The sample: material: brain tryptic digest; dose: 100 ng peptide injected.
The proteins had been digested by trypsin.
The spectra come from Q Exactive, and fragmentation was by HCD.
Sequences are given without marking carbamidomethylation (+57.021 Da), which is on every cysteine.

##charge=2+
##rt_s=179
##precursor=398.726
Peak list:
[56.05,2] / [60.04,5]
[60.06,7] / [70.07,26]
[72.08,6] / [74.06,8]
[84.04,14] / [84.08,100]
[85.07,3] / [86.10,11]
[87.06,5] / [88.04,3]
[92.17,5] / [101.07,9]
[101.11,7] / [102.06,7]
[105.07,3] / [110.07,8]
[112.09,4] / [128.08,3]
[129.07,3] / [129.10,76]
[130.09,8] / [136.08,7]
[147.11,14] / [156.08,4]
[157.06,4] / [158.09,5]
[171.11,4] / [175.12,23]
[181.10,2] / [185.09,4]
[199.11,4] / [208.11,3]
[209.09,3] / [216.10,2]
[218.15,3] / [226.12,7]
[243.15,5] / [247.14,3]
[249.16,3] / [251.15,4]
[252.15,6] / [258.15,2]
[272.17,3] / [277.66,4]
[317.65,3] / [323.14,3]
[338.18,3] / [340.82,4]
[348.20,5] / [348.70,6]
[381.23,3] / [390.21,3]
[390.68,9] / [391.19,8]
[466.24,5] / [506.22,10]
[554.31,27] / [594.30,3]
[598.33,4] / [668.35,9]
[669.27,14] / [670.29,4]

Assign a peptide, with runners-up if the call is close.
KNPANPR - 95%

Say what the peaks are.
84.08 (Imm-K-NH3), 554.31 (y(5)), 70.07 (Imm-P), 175.12 (y(1)), 668.35 (y(6)), 226.12 (b(2)-NH3), 101.11 (a(1)), 158.09 (y(1)-NH3), 87.06 (Imm-N), 243.15 (b(2)), 112.09 (Imm-R-NH3), 277.66 (y(5)++), 390.21 (parent-NH3++), 272.17 (y(2))

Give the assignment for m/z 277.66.
m/z 277.66 represents y(5)++, namely the last 5 residues (PANPR), charge 2+.